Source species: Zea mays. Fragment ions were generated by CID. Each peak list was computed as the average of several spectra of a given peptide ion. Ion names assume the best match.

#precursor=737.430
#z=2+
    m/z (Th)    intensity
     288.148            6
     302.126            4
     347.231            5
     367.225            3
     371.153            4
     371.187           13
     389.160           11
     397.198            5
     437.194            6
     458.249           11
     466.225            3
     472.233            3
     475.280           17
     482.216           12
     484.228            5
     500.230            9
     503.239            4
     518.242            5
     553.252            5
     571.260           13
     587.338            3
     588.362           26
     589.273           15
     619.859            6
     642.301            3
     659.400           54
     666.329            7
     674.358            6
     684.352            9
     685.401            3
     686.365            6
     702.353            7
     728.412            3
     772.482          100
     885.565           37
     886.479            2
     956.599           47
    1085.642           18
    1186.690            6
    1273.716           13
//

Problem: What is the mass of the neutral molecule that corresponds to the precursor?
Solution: 1472.845 Da, i.e. (m/z − 1.00728) × 2.

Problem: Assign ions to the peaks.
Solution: y4 475.280, y5 588.362, y6 659.400, y7 772.482, y8 885.565, y9 956.599, y10 1085.642, y11 1186.690, y12 1273.716, b3 288.148, b5 518.242, b6 589.273, b7 702.353, b9 886.479, y4-NH3 458.249, b4-H2O 371.187, b5-H2O 500.230, b6-H2O 571.260, b7-H2O 684.352, a7 674.358, precursor-H2O²⁺ 728.412, TEA internal 302.126, STEA internal 389.160

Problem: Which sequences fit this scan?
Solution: SLSTEAILAIQSLK
Certainty: 99%

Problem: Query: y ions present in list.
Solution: y4, y5, y6, y7, y8, y9, y10, y11 and y12.